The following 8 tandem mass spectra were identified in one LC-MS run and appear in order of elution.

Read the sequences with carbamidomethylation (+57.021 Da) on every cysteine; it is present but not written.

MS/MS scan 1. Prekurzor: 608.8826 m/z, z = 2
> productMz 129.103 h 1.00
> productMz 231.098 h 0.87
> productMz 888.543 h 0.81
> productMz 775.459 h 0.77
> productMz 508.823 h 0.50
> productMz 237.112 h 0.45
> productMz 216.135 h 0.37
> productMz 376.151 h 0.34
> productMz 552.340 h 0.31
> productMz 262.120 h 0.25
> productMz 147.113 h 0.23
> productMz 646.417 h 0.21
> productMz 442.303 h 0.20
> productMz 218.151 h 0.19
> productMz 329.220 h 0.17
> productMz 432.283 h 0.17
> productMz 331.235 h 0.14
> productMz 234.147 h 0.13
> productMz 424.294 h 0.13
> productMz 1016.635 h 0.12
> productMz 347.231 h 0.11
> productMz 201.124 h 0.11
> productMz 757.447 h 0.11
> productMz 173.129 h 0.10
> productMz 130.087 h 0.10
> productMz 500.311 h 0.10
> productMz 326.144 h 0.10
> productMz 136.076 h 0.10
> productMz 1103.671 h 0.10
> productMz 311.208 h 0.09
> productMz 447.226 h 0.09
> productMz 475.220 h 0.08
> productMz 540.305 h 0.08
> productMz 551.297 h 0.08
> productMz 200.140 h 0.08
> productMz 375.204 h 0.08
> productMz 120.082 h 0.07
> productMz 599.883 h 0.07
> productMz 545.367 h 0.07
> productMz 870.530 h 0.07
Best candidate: LSKIETLTLAK, probability 0.99
Mods: none; Elemental formula: C55H101N13O17; Protein's organism: Homo sapiens; Observed mass: 1215.751 Da
Peak annotations: 129.103 -> y1-H2O; 130.087 -> y1-NH3; 147.113 -> y1; 173.129 -> a2; 200.140 -> y2-H2O; 201.124 -> b2; 216.135 -> internal-SK; 218.151 -> y2; 231.098 -> internal-ET; 311.208 -> b3-H2O; 329.220 -> b3; 331.235 -> y3; 424.294 -> b4-H2O; 432.283 -> y4; 442.303 -> b4; 500.311 -> b9 2+; 508.823 -> y9 2+; 545.367 -> y5; 552.340 -> y10 2+; 646.417 -> y6; 757.447 -> y7-H2O; 775.459 -> y7; 870.530 -> y8-H2O; 888.543 -> y8; 1016.635 -> y9; 1103.671 -> y10

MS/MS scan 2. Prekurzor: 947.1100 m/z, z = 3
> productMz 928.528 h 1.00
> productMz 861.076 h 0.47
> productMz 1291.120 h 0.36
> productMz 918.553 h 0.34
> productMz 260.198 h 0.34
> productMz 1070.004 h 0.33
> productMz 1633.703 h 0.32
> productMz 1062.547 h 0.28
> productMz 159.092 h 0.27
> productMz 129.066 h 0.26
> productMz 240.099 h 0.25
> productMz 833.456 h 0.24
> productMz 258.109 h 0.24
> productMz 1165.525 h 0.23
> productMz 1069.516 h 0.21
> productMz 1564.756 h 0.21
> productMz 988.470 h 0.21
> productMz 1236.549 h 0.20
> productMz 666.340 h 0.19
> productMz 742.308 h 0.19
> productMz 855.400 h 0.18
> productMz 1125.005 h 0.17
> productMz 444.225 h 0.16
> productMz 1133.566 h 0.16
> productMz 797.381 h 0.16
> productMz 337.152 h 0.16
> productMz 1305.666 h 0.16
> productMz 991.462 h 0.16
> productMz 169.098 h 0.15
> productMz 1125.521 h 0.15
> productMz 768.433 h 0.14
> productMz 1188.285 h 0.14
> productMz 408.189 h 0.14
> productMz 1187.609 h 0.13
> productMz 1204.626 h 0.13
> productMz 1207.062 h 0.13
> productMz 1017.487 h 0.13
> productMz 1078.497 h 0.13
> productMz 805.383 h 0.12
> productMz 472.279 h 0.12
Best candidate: EQPAFQYSSHVSLQASSGHMWGTFR selected as M+1, probability 0.90
Mods: none; Elemental formula: C126H180N36O38S; Protein's organism: Homo sapiens; Observed mass: 2838.308 Da (M+1 peak)
Peak annotations: 159.092 -> immonium W; 240.099 -> b2-H2O; 258.109 -> b2; 337.152 -> b3-H2O; 408.189 -> b4-H2O; 444.225 -> internal-QPAF; 666.340 -> y5; 797.381 -> y6; 861.076 -> y23 3+; 991.462 -> y8; 1069.516 -> y19 2+; 1078.497 -> y9; 1125.005 -> y20-NH3 2+; 1165.525 -> y10; 1207.062 -> y21 2+; 1236.549 -> y11; 1291.120 -> y23 2+; 1564.756 -> y14

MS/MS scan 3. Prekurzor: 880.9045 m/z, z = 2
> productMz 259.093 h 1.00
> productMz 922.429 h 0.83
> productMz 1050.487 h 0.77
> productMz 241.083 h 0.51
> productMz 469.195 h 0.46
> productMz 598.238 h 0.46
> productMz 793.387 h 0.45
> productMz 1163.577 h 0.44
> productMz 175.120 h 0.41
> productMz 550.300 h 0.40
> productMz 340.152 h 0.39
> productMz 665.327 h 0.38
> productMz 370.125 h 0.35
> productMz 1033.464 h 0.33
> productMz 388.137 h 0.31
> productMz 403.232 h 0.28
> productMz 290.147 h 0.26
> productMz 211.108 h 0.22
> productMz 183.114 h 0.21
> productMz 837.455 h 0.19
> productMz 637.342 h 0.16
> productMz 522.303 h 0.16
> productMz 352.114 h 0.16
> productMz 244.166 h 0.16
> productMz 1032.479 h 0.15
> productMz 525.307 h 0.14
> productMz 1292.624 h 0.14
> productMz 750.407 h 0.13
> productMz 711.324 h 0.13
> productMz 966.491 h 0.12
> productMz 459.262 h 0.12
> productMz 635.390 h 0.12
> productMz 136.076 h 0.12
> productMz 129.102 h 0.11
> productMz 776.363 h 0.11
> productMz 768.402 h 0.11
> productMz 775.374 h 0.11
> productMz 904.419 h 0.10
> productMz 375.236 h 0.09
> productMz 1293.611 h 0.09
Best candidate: [-17.0265]-QVEEELQEQDFLDR, probability 0.99
Mods: cyclisation to pyroglutamate on the N-terminus; Elemental formula: C75H113N19O30; Protein's organism: Homo sapiens; Observed mass: 1759.794 Da
Peak annotations: 175.120 -> y1; 183.114 -> a2; 211.108 -> b2; 241.083 -> internal-EE-H2O; 259.093 -> internal-EE; 290.147 -> y2; 340.152 -> b3; 370.125 -> internal-EEE-H2O; 388.137 -> internal-EEE; 403.232 -> y3; 469.195 -> b4; 550.300 -> y4; 598.238 -> b5; 665.327 -> y5; 711.324 -> b6; 775.374 -> y6-H2O; 776.363 -> y6-NH3; 793.387 -> y6; 904.419 -> y7-H2O; 922.429 -> y7; 1032.479 -> y8-H2O; 1033.464 -> y8-NH3; 1050.487 -> y8; 1163.577 -> y9; 1292.624 -> y10

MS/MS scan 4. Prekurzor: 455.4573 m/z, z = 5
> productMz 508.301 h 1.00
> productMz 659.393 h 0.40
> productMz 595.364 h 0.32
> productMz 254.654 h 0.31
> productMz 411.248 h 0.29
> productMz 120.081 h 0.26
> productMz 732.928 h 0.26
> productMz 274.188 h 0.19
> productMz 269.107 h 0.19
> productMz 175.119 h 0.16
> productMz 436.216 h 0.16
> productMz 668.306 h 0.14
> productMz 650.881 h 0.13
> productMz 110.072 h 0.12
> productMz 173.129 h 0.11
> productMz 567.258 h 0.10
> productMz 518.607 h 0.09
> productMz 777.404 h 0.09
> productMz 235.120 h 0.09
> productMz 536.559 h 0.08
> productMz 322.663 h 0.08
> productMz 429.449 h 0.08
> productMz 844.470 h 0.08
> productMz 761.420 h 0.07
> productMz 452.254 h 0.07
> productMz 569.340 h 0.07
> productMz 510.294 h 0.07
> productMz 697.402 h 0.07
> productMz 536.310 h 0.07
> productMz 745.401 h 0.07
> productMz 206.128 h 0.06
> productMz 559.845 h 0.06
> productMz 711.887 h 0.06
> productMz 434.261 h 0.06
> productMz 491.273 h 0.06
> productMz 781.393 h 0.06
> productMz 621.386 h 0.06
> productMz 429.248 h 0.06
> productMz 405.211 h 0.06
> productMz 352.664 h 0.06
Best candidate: MHKLNNAFQALREVIPHVR, probability 0.99
Mods: none; Elemental formula: C101H165N33O25S; Protein's organism: Homo sapiens; Observed mass: 2272.250 Da
Peak annotations: 110.072 -> immonium H; 120.081 -> immonium F; 175.119 -> y1; 206.128 -> y3 2+; 235.120 -> internal-PH; 254.654 -> y4 2+; 269.107 -> b2; 274.188 -> y2; 405.211 -> b7 2+; 411.248 -> y3; 429.248 -> y18 5+; 429.449 -> y18 5+ isotope; 491.273 -> y4-NH3; 508.301 -> y4; 518.607 -> b13 3+; 559.845 -> y9 2+; 595.364 -> y10 2+; 621.386 -> y5; 650.881 -> y11-NH3 2+; 659.393 -> y11 2+; 732.928 -> y12 2+; 777.404 -> b13 2+

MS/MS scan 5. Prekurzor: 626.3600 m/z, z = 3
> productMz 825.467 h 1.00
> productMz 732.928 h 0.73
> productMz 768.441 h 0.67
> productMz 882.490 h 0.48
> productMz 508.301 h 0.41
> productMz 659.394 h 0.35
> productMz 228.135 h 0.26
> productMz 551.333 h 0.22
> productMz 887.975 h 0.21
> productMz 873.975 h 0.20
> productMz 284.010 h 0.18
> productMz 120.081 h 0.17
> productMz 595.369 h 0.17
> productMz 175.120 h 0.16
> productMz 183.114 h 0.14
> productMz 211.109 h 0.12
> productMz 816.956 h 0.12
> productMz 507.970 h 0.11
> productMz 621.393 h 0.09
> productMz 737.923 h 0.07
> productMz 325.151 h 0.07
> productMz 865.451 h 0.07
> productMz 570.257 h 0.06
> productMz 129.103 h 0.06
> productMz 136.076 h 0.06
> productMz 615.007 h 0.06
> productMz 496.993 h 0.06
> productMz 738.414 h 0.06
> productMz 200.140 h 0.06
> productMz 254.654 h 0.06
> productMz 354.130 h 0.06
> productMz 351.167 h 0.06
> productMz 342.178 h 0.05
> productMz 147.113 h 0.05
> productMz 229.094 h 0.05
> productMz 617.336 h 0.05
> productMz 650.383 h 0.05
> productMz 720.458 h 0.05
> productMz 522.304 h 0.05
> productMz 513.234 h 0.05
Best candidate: LNNAFQALREVIPHVR, probability 0.99
Mods: none; Elemental formula: C84H137N27O22; Protein's organism: Homo sapiens; Observed mass: 1876.058 Da
Peak annotations: 120.081 -> immonium F; 175.120 -> y1; 200.140 -> a2; 211.109 -> b2-NH3; 228.135 -> b2; 229.094 -> internal-NN; 254.654 -> y4 2+; 325.151 -> b3-NH3; 342.178 -> b3; 508.301 -> y4; 551.333 -> y9-NH3 2+; 595.369 -> y10 2+; 650.383 -> y11-H2O 2+; 659.394 -> y11 2+; 720.458 -> y6; 732.928 -> y12 2+; 768.441 -> y13 2+; 816.956 -> y14-NH3 2+; 825.467 -> y14 2+; 873.975 -> y15-NH3 2+; 882.490 -> y15 2+

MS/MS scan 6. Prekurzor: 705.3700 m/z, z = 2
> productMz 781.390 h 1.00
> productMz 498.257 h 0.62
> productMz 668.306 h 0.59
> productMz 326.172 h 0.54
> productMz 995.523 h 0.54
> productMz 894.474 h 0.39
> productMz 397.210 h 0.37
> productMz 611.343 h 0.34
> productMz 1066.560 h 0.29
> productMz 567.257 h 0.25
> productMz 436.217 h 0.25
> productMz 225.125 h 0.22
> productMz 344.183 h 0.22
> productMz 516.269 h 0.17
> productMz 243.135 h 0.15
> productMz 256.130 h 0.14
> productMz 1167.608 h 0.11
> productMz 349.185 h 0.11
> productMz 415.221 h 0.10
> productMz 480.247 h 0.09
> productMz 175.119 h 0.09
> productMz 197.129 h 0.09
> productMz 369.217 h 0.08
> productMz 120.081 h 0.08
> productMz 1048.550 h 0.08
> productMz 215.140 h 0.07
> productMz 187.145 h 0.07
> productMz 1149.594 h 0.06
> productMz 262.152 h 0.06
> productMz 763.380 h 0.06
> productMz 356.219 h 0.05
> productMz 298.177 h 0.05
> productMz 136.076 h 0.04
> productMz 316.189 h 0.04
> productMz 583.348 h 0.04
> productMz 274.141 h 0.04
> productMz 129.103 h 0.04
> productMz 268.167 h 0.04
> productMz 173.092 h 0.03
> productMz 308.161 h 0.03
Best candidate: [+42.0106]-SLTATILTMSSSR, probability 0.99
Mods: acetylation on the N-terminus; Elemental formula: C58H104N16O22S; Protein's organism: Homo sapiens; Observed mass: 1408.725 Da
Peak annotations: 173.092 -> internal-TA; 175.119 -> y1; 215.140 -> a2; 225.125 -> b2-H2O; 243.135 -> b2; 256.130 -> internal-TAT-H2O; 262.152 -> y2; 274.141 -> internal-TAT; 316.189 -> a3; 326.172 -> b3-H2O; 344.183 -> b3; 349.185 -> y3; 397.210 -> b4-H2O; 415.221 -> b4; 436.217 -> y4; 516.269 -> b5; 567.257 -> y5; 611.343 -> b6-H2O; 668.306 -> y6; 763.380 -> y7-H2O; 781.390 -> y7; 894.474 -> y8; 995.523 -> y9; 1048.550 -> y10-H2O; 1066.560 -> y10; 1149.594 -> y11-H2O; 1167.608 -> y11

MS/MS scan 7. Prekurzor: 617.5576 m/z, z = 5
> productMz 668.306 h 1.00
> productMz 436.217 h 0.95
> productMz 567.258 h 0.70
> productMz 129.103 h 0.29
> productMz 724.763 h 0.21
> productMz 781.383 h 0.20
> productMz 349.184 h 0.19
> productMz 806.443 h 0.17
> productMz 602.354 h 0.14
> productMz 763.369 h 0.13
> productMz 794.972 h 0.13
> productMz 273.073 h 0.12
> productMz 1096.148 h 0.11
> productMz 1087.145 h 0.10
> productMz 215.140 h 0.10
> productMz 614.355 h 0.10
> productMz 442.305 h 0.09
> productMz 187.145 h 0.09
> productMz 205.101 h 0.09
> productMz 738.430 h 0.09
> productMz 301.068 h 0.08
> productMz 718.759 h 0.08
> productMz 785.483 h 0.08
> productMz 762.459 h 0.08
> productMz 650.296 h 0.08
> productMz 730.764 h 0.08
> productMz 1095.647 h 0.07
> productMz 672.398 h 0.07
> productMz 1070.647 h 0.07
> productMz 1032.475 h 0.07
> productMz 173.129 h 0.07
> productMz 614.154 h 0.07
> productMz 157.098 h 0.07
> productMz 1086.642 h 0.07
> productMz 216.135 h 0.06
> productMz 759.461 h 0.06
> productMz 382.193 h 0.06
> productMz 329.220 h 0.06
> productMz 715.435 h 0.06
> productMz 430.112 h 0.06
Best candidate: LSKIETLTLAKNYIKSLTATILTMSSSR, probability 0.90
Mods: none; Elemental formula: C136H239N35O43S; Protein's organism: Homo sapiens; Observed mass: 3082.752 Da
Peak annotations: 173.129 -> a2; 187.145 -> internal-TL-CO; 215.140 -> internal-TL; 216.135 -> internal-SK; 329.220 -> b3; 349.184 -> y3; 382.193 -> y7-H2O 2+; 436.217 -> y4; 442.305 -> b4; 567.258 -> y5; 614.154 -> parent-NH3 5+; 614.355 -> parent-NH3 5+ isotope; 650.296 -> y6-H2O; 668.306 -> y6; 672.398 -> b6; 730.764 -> b20 3+; 738.430 -> b13 2+; 781.383 -> y7; 785.483 -> b7; 794.972 -> b14 2+; 1070.647 -> b10; 1086.642 -> b20-H2O 2+; 1087.145 -> b20-H2O 2+ isotope; 1095.647 -> b20 2+; 1096.148 -> b20 2+ isotope

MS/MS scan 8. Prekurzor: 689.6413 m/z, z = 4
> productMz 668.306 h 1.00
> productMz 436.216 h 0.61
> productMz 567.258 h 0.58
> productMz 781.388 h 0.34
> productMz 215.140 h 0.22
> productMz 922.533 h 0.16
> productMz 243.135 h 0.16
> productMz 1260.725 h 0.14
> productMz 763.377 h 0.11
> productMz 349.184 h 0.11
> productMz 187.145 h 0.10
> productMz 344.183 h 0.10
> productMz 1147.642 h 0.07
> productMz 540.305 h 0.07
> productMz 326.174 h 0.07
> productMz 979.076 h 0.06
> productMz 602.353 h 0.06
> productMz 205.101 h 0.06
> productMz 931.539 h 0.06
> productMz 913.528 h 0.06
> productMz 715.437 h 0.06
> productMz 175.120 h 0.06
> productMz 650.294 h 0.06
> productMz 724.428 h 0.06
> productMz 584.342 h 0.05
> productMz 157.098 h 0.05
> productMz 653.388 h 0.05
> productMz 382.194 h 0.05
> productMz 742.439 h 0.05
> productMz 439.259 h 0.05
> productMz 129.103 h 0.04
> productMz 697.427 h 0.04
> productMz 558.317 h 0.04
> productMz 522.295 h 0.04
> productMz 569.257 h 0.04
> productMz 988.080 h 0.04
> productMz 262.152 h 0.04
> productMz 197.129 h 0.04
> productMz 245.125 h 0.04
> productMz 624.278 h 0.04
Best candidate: IETLTLAKNYIKSLTATILTMSSSR, probability 0.99
Mods: none; Elemental formula: C121H211N31O39S; Protein's organism: Homo sapiens; Observed mass: 2754.536 Da
Peak annotations: 175.120 -> y1; 215.140 -> a2; 243.135 -> b2; 245.125 -> y2-NH3; 262.152 -> y2; 326.174 -> b3-H2O; 344.183 -> b3; 349.184 -> y3; 382.194 -> y7-H2O 2+; 436.216 -> y4; 439.259 -> b4-H2O; 540.305 -> b5-H2O; 558.317 -> b5; 567.258 -> y5; 650.294 -> y6-H2O; 653.388 -> b6-H2O; 668.306 -> y6; 724.428 -> b7-H2O; 742.439 -> b7; 763.377 -> y7-H2O; 781.388 -> y7; 922.533 -> b17-H2O 2+; 931.539 -> b17 2+; 979.076 -> b18-H2O 2+; 988.080 -> b18 2+; 1147.642 -> b10; 1260.725 -> b11

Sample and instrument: Derived from Homo sapiens. Digestion: trypsin. MS2 fragmentation method: HCD.